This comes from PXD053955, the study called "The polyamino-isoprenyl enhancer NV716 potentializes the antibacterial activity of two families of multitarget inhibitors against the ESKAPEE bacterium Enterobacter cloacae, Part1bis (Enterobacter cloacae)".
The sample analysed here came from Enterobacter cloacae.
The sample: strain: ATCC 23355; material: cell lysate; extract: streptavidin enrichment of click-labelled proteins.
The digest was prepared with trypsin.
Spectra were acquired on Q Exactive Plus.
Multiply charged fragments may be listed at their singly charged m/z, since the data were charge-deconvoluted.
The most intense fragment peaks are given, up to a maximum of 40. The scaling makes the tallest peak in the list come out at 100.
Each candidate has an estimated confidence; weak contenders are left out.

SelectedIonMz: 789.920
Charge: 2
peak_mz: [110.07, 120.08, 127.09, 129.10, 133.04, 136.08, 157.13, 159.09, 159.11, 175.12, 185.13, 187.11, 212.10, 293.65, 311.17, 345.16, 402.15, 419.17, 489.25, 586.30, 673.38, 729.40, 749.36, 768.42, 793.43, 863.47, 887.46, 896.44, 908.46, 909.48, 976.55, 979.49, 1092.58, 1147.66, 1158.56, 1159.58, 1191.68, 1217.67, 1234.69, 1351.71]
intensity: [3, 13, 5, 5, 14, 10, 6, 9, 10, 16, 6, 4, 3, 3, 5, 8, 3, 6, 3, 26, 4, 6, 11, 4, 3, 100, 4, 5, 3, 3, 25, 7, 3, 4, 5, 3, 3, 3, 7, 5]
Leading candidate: ALC(cam)SK(carb)IPSYILDR [strong]
Formula: C69H115N19O21S; Cleavages seen: 6 of 12; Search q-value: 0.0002; Protein match: Uncharacterized protein (HWQ14_02115, A0A7H8U9J0); Protein positions: 252-264; Organism: Enterobacter cloacae; Stretches of unproven order: A1-L2, P7-D12
Annotated peaks:
863.47,y7
976.55,y8
175.12,y1
133.04,immonium C(cam)
136.08,immonium Y
345.16,b3
1234.69,y10
185.13,b2
419.17,int C(cam)SK(carb)
157.13,a2
1147.66,y9
1217.67,y10-17
1159.58,b10-17